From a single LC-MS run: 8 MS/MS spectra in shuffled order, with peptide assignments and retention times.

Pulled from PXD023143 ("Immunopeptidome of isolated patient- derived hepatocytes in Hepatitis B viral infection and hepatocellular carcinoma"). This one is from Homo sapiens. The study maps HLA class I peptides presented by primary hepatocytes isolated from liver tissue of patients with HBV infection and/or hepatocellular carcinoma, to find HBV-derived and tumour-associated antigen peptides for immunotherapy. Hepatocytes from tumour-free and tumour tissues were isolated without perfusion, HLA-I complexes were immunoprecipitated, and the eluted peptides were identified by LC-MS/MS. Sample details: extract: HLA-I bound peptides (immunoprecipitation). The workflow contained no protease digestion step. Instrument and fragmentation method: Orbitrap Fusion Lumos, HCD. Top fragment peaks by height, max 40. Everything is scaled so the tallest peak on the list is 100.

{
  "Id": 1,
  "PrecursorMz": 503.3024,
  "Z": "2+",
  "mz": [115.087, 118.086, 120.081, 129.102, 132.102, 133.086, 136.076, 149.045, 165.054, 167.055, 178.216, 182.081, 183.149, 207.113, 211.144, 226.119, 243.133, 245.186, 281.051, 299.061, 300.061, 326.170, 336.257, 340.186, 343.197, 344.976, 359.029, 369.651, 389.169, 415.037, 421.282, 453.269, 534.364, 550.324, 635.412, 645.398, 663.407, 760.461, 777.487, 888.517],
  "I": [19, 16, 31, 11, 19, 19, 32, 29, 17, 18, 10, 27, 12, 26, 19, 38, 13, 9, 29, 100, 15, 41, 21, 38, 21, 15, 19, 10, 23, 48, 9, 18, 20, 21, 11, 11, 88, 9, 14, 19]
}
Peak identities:
y1: 118.086
y3: 343.197
b2: 211.144
b4: 421.282
b5: 534.364
b6: 663.407
b7: 760.461
b8: 888.517
y3-NH3: 326.170
b6-H2O: 645.398
a2: 183.149
a6: 635.412
PLE internal: 340.186
LPLE internal: 453.269
PLPLE internal: 550.324
Hits:
1) IPLPLEPQV (99%)
Elution time: 82.3 minutes

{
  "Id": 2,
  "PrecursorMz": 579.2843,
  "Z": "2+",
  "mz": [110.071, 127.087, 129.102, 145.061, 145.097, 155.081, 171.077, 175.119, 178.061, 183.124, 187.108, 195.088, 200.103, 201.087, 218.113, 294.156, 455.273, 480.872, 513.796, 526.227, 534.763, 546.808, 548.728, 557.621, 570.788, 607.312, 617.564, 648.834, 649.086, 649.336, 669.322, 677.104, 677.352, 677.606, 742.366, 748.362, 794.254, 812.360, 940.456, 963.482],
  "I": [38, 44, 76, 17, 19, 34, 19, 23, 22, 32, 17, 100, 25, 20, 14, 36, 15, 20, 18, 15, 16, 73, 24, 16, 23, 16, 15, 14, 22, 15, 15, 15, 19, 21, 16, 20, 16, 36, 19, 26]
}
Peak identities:
y2: 218.113
y8: 963.482
b2: 195.088
b3: 294.156
b7: 812.360
b8: 940.456
b9++: 534.763
y2-H2O: 200.103
y2-NH3: 201.087
b7-CH4SO: 748.362
H immonium: 110.071
Hits:
1) GHVEEM(+15.99)LKQA (99%)
Elution time: 27.1 minutes

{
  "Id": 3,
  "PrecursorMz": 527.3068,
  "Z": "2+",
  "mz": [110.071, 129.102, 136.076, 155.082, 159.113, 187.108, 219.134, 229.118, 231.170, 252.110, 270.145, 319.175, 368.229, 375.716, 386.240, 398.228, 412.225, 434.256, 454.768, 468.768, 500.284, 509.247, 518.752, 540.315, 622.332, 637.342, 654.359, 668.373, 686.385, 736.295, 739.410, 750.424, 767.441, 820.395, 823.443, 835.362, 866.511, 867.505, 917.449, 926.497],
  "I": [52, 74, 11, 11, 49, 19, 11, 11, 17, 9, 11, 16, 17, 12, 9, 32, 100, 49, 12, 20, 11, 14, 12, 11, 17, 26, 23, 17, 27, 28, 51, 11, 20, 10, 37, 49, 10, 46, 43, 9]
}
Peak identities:
y2: 231.170
y3: 368.229
y5: 540.315
y6: 668.373
y7: 739.410
y8: 867.505
y8++: 434.256
b2: 187.108
b4: 386.240
b7: 686.385
b8: 823.443
b8++: 412.225
b9++: 468.768
a2: 159.113
H immonium: 110.071
Hits:
1) SVKAQTAHIV (99%)
Elution time: 31.3 minutes

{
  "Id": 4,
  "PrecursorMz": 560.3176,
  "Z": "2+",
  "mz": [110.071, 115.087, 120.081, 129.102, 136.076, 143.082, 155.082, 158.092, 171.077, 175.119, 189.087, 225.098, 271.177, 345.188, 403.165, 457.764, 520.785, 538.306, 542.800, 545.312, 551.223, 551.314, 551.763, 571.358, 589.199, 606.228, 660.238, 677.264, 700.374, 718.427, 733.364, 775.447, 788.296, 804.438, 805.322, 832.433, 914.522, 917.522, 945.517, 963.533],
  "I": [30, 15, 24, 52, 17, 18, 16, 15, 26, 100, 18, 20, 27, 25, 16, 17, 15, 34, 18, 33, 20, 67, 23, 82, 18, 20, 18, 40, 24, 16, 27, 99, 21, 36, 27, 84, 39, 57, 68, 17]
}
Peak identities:
y1: 175.119
y5: 571.358
y6: 718.427
y7: 775.447
b2: 189.087
b3: 345.188
b7: 733.364
b8: 832.433
b9: 945.517
y1-NH3: 158.092
y2-NH3: 271.177
y8-NH3: 914.522
y8-NH3++: 457.764
b2-H2O: 171.077
a8: 804.438
a9: 917.522
p-H2O++: 551.314
F immonium: 120.081
Hits:
1) STRGFPSVLR (99%)
Elution time: 48.2 minutes

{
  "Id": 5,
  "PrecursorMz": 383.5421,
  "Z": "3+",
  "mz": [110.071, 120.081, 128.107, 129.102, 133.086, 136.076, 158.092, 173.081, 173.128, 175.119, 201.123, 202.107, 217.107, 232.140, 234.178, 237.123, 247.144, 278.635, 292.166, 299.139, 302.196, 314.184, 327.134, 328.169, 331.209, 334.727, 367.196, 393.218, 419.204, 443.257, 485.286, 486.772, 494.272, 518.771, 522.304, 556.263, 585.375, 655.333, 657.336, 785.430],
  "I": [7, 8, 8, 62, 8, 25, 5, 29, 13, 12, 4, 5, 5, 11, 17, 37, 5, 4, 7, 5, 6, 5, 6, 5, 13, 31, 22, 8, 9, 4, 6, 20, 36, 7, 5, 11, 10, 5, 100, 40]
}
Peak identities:
y1: 175.119
y2: 232.140
y3: 331.209
y4: 494.272
y5: 657.336
y6: 785.430
y6++: 393.218
b2: 201.123
y1-NH3: 158.092
y3-NH3: 314.184
a2: 173.128
YK internal: 292.166
YY-CO internal: 299.139
YY internal: 327.134
Y immonium: 136.076
Hits:
1) VTYKYYVGR (99%)
Elution time: 40.0 minutes

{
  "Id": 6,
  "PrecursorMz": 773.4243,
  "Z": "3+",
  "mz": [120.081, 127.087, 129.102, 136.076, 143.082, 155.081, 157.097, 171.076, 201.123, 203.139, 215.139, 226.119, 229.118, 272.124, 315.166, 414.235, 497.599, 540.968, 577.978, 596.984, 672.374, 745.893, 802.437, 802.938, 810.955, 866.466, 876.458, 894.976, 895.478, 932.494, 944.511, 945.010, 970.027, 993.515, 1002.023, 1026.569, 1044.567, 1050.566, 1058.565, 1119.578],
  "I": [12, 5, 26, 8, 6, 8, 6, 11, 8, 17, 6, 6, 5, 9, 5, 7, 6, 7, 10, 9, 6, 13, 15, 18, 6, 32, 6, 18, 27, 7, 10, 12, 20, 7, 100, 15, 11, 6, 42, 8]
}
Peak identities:
y2: 203.139
b3: 315.166
b4: 414.235
b13++: 672.374
b14++: 745.893
b15++: 802.437
b16++: 866.466
b17++: 894.976
b18++: 944.511
b19++: 1002.023
b20++: 1058.565
b19-NH3++: 993.515
GV-CO internal: 129.102
GV internal: 157.097
DL-CO internal: 201.123
DL internal: 229.118
GVD internal: 272.124
F immonium: 120.081
b15++ M+1: 802.938
b17++ M+1: 895.478
b18++ M+1: 945.010
Hits:
1) AKDVKFGADARALM(+15.99)LQGVDLLA (99%)
Elution time: 72.6 minutes

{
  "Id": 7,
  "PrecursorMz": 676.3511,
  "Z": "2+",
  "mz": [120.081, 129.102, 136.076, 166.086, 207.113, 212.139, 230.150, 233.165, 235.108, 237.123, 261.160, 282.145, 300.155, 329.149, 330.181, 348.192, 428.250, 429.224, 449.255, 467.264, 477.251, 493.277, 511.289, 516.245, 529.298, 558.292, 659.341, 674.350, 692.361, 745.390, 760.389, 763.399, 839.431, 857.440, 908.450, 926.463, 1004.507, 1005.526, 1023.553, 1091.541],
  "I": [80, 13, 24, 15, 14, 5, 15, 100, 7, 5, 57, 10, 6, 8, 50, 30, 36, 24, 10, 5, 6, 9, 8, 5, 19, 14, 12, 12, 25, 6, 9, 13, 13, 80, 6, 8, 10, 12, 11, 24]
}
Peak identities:
y1: 166.086
y2: 329.149
y4: 558.292
y5: 659.341
y6: 760.389
y7: 857.440
y7++: 429.224
y8: 1004.507
y9: 1091.541
b2: 261.160
b3: 348.192
b9: 1023.553
y7-H2O: 839.431
b3-H2O: 330.181
b4-H2O: 477.251
a2: 233.165
SF-CO internal: 207.113
TK-H2O internal: 212.139
TK internal: 230.150
SF internal: 235.108
PTT-H2O internal: 282.145
PTT internal: 300.155
PTTK internal: 428.250
PTTKT internal: 529.298
PTTKTY internal: 692.361
F immonium: 120.081
Y immonium: 136.076
Hits:
1) FLSFPTTKTYF (99%)
Elution time: 81.0 minutes

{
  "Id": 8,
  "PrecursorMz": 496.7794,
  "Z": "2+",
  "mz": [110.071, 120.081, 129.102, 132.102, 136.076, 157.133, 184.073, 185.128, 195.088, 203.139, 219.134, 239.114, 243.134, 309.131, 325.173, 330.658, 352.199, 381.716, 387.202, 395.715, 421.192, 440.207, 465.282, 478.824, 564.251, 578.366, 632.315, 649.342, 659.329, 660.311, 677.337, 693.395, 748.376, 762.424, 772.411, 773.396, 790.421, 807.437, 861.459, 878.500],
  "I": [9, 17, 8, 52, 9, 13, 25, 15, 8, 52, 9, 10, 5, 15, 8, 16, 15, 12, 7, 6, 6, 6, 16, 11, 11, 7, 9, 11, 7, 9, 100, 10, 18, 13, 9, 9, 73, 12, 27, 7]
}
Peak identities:
y1: 132.102
y2: 203.139
b2: 195.088
b3: 309.131
b6: 564.251
b7: 677.337
b8: 790.421
b8++: 395.715
b9: 861.459
y2-H2O: 185.128
b7-H2O: 659.329
b7-NH3: 660.311
b7-NH3++: 330.658
b8-H2O: 772.411
b8-NH3: 773.396
b8-NH3++: 387.202
a7: 649.342
a8: 762.424
H immonium: 110.071
Hits:
1) GHNPTGLLAL (99%)
Elution time: 67.9 minutes